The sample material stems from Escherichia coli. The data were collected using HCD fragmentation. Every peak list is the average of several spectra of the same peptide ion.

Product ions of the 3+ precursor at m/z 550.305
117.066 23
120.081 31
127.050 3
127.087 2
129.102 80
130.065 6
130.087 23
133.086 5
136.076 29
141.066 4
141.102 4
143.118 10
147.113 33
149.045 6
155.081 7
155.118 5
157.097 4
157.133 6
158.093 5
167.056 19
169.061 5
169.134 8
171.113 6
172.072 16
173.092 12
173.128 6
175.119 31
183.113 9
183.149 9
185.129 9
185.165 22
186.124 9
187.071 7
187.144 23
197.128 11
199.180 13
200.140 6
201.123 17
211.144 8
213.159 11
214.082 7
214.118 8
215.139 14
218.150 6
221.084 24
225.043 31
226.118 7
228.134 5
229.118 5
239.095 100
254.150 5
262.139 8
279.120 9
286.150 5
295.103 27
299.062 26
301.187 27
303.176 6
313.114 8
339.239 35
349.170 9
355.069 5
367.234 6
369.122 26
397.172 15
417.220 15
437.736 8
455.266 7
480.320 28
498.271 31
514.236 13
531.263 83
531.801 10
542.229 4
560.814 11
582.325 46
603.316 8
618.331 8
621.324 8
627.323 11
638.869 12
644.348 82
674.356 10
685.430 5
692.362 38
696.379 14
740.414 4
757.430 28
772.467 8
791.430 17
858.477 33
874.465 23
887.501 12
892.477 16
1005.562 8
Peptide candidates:
1. KLDYTAVTLLNNQR (0.99)
Modifications: none
Calculated monoisotopic mass: 1647.8944 Da
Protein's organism: Escherichia coli
Identified fragments: y(4) 531.263, y(5) 644.348, b(6) 692.362, y(7) 858.477, y(1) 175.119, Imm-Y 136.076, y(6) 757.430, b(8)-H2O 874.465, b(7) 791.430, b(8) 892.477, y(3) 417.220, y(4)-NH3 514.236, y(5)-NH3 627.323, b(6)-H2O 674.356, b(5) 621.324, b(8)-H2O 2+ 437.736, b(5)-H2O 603.316, b(9) 1005.562, int(LLNN) 455.266, y(2) 303.176, y(1)-NH3 158.093, y(2)-NH3 286.150